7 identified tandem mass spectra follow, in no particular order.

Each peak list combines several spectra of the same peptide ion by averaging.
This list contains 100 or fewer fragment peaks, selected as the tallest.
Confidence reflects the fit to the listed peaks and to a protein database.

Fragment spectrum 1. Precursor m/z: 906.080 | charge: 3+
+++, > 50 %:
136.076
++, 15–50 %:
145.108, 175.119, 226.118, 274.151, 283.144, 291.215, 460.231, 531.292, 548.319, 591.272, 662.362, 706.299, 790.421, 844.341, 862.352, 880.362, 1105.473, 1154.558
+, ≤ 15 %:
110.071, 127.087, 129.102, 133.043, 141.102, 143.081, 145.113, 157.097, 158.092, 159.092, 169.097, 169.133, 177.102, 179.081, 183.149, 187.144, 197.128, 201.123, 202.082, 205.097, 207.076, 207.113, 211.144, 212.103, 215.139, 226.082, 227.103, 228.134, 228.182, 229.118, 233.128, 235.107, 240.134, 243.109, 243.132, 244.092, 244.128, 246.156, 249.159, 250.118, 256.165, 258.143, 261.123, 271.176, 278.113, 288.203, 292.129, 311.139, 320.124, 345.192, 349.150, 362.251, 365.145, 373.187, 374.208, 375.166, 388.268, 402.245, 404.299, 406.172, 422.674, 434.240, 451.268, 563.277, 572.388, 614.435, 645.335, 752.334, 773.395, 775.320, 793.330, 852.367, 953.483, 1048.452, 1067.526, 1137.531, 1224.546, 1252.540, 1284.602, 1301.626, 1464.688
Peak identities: 175.119 [y_1+ +R] | 288.203 [y_2+ +I] | 451.268 [y_3+ +Y] | 548.319 [y_4+ +P] | 662.362 [y_5+ +N] | 790.421 [y_6+ +Q] | 953.483 [y_7+ +Y] | 1067.526 [y_8+ +N] | 1154.558 [y_9+ +S] | 1301.626 [y_10+ +F] | 1464.688 [y_11+ +Y] | 274.151 [b_1+ +[iTRAQ4plex]-E] | 460.231 [b_2+ +W] | 591.272 [b_3+ +M] | 706.299 [b_4+ +D] | 793.330 [b_5+ +S] | 880.362 [b_6+ +S] | 1048.452 [b_8+ +PA] | 1105.473 [b_9+ +G] | 1252.540 [b_10+ +F] | 158.092 [y_1-NH3+] | 271.176 [y_2-NH3+] | 434.240 [y_3-NH3+] | 531.292 [y_4-NH3+] | 645.335 [y_5-NH3+] | 773.395 [y_6-NH3+] | 1137.531 [y_9-NH3+] | 1284.602 [y_10-NH3+] | 775.320 [b_5-H2O+] | 862.352 [b_6-H2O+] | 246.156 [a_1+] | 563.277 [a_3+] | 852.367 [a_6+] | 1224.546 [a_10+] | 141.102 [int(PA-CO)] | 169.097 [int(PA)] | 177.102 [int(GF-CO)] | 202.082 [int(SN)] | 205.097 [int(GF)] | 207.113 [int(FS-CO)] | 212.103 [int(NP)] | 226.118 [int(PAG)] | 233.128 [int(PY-CO)] | 235.107 [int(FS)] | 243.109 [int(QN)] | 250.118 [int(NY-CO)] | 261.123 [int(PY)] | 278.113 [int(NY)] | 283.144 [int(FY-CO)] | 292.129 [int(YQ)] | 311.139 [int(FY)] | 349.150 [int(FSN)] | 365.145 [int(SNY)] | 373.187 [int(PAGF)] | 374.208 [int(PYI)] | 375.166 [int(NPY)] | 406.172 [int(NYQ)] | 136.076 [imm(Y)] | 159.092 [imm(W)] | 145.108 [cleaved tag]
Sequence: [iTRAQ4plex]-EWMDSSPAGFYFSNYQNPYIR [99%]
Theoretical neutral mass: 2715.2186 Da; Intensity explained: 75%; Bond coverage: 19 of 20

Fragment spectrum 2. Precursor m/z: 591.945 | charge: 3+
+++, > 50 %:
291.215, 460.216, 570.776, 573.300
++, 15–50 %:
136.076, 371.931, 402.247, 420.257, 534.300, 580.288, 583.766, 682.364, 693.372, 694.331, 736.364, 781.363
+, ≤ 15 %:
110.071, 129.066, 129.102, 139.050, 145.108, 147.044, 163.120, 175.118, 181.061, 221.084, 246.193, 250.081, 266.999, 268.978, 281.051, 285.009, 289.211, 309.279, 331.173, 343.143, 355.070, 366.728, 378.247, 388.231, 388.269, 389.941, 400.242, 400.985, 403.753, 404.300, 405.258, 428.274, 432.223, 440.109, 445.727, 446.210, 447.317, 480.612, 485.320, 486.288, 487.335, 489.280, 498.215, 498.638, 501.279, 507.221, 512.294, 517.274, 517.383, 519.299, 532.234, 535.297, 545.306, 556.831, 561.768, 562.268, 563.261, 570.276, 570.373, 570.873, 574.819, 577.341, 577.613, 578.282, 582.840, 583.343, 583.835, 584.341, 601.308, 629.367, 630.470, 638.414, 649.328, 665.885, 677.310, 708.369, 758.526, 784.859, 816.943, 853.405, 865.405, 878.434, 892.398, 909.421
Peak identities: 291.215 [y_1+ +K[iTRAQ4plex]] | 420.257 [y_2+ +E] | 534.300 [y_3+ +N] | 694.331 [y_4+ +C[Carbamidomethyl]] | 781.363 [y_5+ +S] | 909.421 [y_6+ +Q] | 331.173 [b_2+ +[iTRAQ4plex]-GE] | 460.216 [b_3+ +E] | 573.300 [b_4+ +I] | 736.364 [b_5+ +Y] | 865.405 [b_6+ +E] | 402.247 [y_2-H2O+] | 517.274 [y_3-NH3+] | 677.310 [y_4-NH3+] | 892.398 [y_6-NH3+] | 446.210 [y_6-H2O++] | 432.223 [a_3+] | 545.306 [a_4+] | 708.369 [a_5+] | 136.076 [imm(Y)] | 145.108 [cleaved tag] | 535.297 [y_3+ isotope]
Sequence: [iTRAQ4plex]-GEEIYEQSC[Carbamidomethyl]NEK[iTRAQ4plex] [99%]
Theoretical neutral mass: 1772.8131 Da; Intensity explained: 47%; Bond coverage: 10 of 11

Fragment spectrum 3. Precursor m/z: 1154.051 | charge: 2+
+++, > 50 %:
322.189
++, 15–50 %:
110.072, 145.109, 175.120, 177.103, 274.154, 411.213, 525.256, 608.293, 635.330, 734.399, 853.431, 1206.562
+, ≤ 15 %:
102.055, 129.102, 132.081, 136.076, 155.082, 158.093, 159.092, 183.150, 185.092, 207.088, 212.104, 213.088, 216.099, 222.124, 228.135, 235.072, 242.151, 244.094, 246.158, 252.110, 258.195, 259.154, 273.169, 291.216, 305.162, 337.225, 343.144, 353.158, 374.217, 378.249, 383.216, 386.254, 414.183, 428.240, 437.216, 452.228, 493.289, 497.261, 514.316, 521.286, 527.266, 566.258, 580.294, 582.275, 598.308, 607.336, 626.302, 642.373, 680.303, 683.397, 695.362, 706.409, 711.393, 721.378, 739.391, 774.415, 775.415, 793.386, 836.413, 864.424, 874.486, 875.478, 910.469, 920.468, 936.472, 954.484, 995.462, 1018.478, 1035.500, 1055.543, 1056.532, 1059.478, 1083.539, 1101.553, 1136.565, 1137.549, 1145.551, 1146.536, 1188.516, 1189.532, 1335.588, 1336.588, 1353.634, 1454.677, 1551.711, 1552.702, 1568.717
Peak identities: 175.120 [y_1+ +R] | 322.189 [y_2+ +F] | 437.216 [y_3+ +D] | 566.258 [y_4+ +E] | 680.303 [y_5+ +N] | 793.386 [y_6+ +L] | 864.424 [y_7+ +A] | 995.462 [y_8+ +M] | 1206.562 [y_10+ +PN] | 1353.634 [y_11+ +F] | 1454.677 [y_12+ +T] | 1568.717 [y_13+ +N] | 274.154 [b_1+ +[iTRAQ4plex]-E] | 411.213 [b_2+ +H] | 525.256 [b_3+ +N] | 626.302 [b_4+ +T] | 739.391 [b_5+ +L] | 853.431 [b_6+ +N] | 954.484 [b_7+ +T] | 1101.553 [b_8+ +F] | 158.093 [y_1-NH3+] | 305.162 [y_2-NH3+] | 1189.532 [y_10-NH3+] | 1551.711 [y_13-NH3+] | 608.293 [b_4-H2O+] | 721.378 [b_5-H2O+] | 836.413 [b_6-NH3+] | 936.472 [b_7-H2O+] | 1083.539 [b_8-H2O+] | 246.158 [a_1+] | 383.216 [a_2+] | 497.261 [a_3+] | 598.308 [a_4+] | 711.393 [a_5+] | 1145.551 [precursor-NH3++] | 212.104 [int(PN)] | 216.099 [int(NT)] | 228.135 [int(LN)] | 244.094 [int(NE)] | 252.110 [int(HN)] | 343.144 [int(PNM)] | 353.158 [int(HNT)] | 414.183 [int(PNMA)] | 527.266 [int(PNMAL)] | 102.055 [imm(E)] | 110.072 [imm(H)] | 145.109 [cleaved tag] | 1552.702 [y_13-NH3+ isotope]
Sequence: [iTRAQ4plex]-EHNTLNTFPNMALNEDFR [99%]
Theoretical neutral mass: 2306.0872 Da; Intensity explained: 62%; Bond coverage: 16 of 17

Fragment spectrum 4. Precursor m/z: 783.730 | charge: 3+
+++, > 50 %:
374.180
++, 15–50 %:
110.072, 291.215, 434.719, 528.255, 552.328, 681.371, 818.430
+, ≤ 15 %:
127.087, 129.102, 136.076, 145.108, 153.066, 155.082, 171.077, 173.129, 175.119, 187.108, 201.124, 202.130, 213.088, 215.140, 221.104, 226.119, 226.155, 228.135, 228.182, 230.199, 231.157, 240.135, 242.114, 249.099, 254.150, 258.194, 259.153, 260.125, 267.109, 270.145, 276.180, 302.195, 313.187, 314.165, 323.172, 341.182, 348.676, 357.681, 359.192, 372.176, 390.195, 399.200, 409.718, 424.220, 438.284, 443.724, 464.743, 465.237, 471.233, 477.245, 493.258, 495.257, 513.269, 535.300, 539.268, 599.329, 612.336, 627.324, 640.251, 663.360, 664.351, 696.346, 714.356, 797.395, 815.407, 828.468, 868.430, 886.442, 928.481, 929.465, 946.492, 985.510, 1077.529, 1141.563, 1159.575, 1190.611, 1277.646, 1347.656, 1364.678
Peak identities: 291.215 [y_1+ +K[iTRAQ4plex]] | 438.284 [y_2+ +F] | 552.328 [y_3+ +N] | 681.371 [y_4+ +E] | 818.430 [y_5+ +H] | 409.718 [y_5++] | 946.492 [y_6+ +Q] | 1077.529 [y_7+ +M] | 539.268 [y_7++] | 1190.611 [y_8+ +I] | 1277.646 [y_9+ +S] | 1364.678 [y_10+ +S] | 202.130 [b_1+ +[iTRAQ4plex]-G] | 259.153 [b_2+ +G] | 374.180 [b_3+ +D] | 471.233 [b_4+ +P] | 528.255 [b_5+ +G] | 627.324 [b_6+ +V] | 714.356 [b_7+ +S] | 815.407 [b_8+ +T] | 886.442 [b_9+ +A] | 985.510 [b_10+ +V] | 1159.575 [b_12+ +SS] | 535.300 [y_3-NH3+] | 663.360 [y_4-H2O+] | 928.481 [y_6-H2O+] | 929.465 [y_6-NH3+] | 464.743 [y_6-H2O++] | 465.237 [y_6-NH3++] | 1347.656 [y_10-NH3+] | 696.346 [b_7-H2O+] | 797.395 [b_8-H2O+] | 868.430 [b_9-H2O+] | 1141.563 [b_12-H2O+] | 231.157 [a_2+] | 599.329 [a_6+] | 127.087 [int(PG-CO)] | 155.082 [int(PG)] | 173.129 [int(SI-CO)] | 187.108 [int(VS)] | 201.124 [int(SI)] | 213.088 [int(DP)] | 242.114 [int(STA-H2O)] | 249.099 [int(HE-H2O)] | 254.150 [int(PGV)] | 260.125 [int(STA)] | 267.109 [int(HE)] | 341.182 [int(PGVS)] | 359.192 [int(VSTA)] | 513.269 [int(PGVSTA)] | 110.072 [imm(H)] | 145.108 [cleaved tag]
Sequence: [iTRAQ4plex]-GGDPGVSTAVSSIMQHENFK[iTRAQ4plex] [99%]
Theoretical neutral mass: 2348.1674 Da; Intensity explained: 74%; Bond coverage: 19 of 19

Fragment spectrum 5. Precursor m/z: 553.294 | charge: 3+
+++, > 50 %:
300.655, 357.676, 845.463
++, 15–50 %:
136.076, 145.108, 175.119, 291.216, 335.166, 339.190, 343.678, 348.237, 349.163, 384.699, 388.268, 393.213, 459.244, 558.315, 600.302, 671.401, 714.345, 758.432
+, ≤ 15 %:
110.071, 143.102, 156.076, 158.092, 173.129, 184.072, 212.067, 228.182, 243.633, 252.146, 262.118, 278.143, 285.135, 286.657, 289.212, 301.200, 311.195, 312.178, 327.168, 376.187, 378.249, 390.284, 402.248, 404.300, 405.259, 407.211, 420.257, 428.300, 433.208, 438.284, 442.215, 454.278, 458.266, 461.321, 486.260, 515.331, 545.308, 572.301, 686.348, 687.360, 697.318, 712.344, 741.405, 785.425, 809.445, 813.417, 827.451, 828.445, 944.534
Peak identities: 175.119 [y_1+ +R] | 312.178 [y_2+ +H] | 459.244 [y_3+ +F] | 558.315 [y_4+ +V] | 671.401 [y_5+ +L] | 758.432 [y_6+ +S] | 845.463 [y_7+ +S] | 944.534 [y_8+ +V] | 339.190 [b_2+ +[iTRAQ4plex]-GH] | 486.260 [b_3+ +F] | 243.633 [b_3++] | 600.302 [b_4+ +N] | 300.655 [b_4++] | 714.345 [b_5+ +N] | 357.676 [b_5++] | 813.417 [b_6+ +V] | 407.211 [b_6++] | 158.092 [y_1-NH3+] | 741.405 [y_6-NH3+] | 827.451 [y_7-H2O+] | 828.445 [y_7-NH3+] | 697.318 [b_5-NH3+] | 349.163 [b_5-NH3++] | 311.195 [a_2+] | 458.266 [a_3+] | 572.301 [a_4+] | 686.348 [a_5+] | 785.425 [a_6+] | 262.118 [int(FN)] | 285.135 [int(HF)] | 110.071 [imm(H)] | 145.108 [cleaved tag]
Sequence: [iTRAQ4plex]-GHFNNVSSLVFHR [99%]
Theoretical neutral mass: 1656.8607 Da; Intensity explained: 65%; Bond coverage: 11 of 12

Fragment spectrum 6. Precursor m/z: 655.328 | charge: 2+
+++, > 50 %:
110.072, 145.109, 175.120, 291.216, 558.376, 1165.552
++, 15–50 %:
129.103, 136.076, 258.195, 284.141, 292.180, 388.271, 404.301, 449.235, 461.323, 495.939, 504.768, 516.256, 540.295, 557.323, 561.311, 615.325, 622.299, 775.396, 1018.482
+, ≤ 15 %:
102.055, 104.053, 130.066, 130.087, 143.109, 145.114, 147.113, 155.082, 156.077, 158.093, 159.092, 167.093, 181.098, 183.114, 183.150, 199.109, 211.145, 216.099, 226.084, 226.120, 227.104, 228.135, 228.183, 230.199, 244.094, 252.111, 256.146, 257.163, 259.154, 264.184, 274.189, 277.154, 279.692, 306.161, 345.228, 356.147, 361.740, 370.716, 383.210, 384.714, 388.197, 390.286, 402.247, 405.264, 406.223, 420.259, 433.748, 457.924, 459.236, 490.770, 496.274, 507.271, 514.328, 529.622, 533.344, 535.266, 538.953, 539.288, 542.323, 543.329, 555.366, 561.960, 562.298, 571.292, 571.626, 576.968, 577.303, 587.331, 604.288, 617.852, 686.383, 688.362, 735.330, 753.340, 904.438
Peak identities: 175.120 [y_1+ +R] | 274.189 [y_2+ +V] | 557.323 [y_4+ +PW] | 688.362 [y_5+ +M] | 775.396 [y_6+ +S] | 904.438 [y_7+ +E] | 1018.482 [y_8+ +N] | 292.180 [b_1+ +[iTRAQ4plex]-F] | 406.223 [b_2+ +N] | 535.266 [b_3+ +E] | 622.299 [b_4+ +S] | 753.340 [b_5+ +M] | 158.093 [y_1-NH3+] | 257.163 [y_2-NH3+] | 540.295 [y_4-NH3+] | 604.288 [b_4-H2O+] | 735.330 [b_5-H2O+] | 264.184 [a_1+] | 507.271 [a_3+] | 383.210 [int(PWV)] | 102.055 [imm(E)] | 104.053 [imm(M)] | 159.092 [imm(W)] | 145.109 [cleaved tag]
Sequence: [iTRAQ4plex]-FNESMPWVR [99%]
Theoretical neutral mass: 1308.6407 Da; Intensity explained: 28%; Bond coverage: 7 of 8

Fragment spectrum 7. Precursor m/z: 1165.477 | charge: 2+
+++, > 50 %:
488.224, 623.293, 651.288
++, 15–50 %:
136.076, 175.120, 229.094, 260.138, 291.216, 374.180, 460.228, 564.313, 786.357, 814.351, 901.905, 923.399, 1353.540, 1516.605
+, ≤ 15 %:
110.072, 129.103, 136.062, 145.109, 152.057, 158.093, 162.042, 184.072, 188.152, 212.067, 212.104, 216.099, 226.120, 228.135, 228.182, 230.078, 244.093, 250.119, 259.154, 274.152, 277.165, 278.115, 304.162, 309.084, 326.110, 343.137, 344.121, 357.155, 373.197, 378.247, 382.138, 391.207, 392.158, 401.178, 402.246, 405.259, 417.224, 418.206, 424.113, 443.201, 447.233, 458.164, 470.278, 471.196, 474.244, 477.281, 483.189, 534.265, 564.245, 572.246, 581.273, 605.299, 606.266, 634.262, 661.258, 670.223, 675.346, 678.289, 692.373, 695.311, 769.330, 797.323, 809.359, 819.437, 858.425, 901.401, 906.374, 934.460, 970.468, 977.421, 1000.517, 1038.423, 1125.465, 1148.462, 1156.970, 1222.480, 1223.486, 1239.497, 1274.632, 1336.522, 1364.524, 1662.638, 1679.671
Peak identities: 175.120 [y_1+ +R] | 304.162 [y_2+ +E] | 418.206 [y_3+ +N] | 581.273 [y_4+ +Y] | 695.311 [y_5+ +N] | 809.359 [y_6+ +N] | 923.399 [y_7+ +N] | 1038.423 [y_8+ +D] | 1125.465 [y_9+ +S] | 1239.497 [y_10+ +N] | 1353.540 [y_11+ +N] | 1516.605 [y_12+ +Y] | 1679.671 [y_13+ +Y] | 260.138 [b_1+ +[iTRAQ4plex]-D] | 374.180 [b_2+ +N] | 488.224 [b_3+ +N] | 651.288 [b_4+ +Y] | 814.351 [b_5+ +Y] | 977.421 [b_6+ +Y] | 158.093 [y_1-NH3+] | 401.178 [y_3-NH3+] | 564.245 [y_4-NH3+] | 678.289 [y_5-NH3+] | 906.374 [y_7-NH3+] | 1222.480 [y_10-NH3+] | 1336.522 [y_11-NH3+] | 1662.638 [y_13-NH3+] | 357.155 [b_2-NH3+] | 471.196 [b_3-NH3+] | 634.262 [b_4-NH3+] | 797.323 [b_5-NH3+] | 460.228 [a_3+] | 623.293 [a_4+] | 786.357 [a_5+] | 1156.970 [precursor-NH3++] | 216.099 [int(NE-CO)] | 229.094 [int(NN)] | 230.078 [int(DN)] | 244.093 [int(NE)] | 250.119 [int(NY-CO)] | 278.115 [int(NY)] | 343.137 [int(NNN)] | 344.121 [int(DNN)] | 392.158 [int(NNY)] | 458.164 [int(DNNN)] | 136.076 [imm(Y)] | 145.109 [cleaved tag] | 1223.486 [y_10-NH3+ isotope]
Sequence: [iTRAQ4plex]-DNNYYYNNSDNNNYNER [99%]
Theoretical neutral mass: 2328.9390 Da; Intensity explained: 69%; Bond coverage: 16 of 16

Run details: The sample comes from Plasmodium falciparum. MS2 fragmentation method: HCD.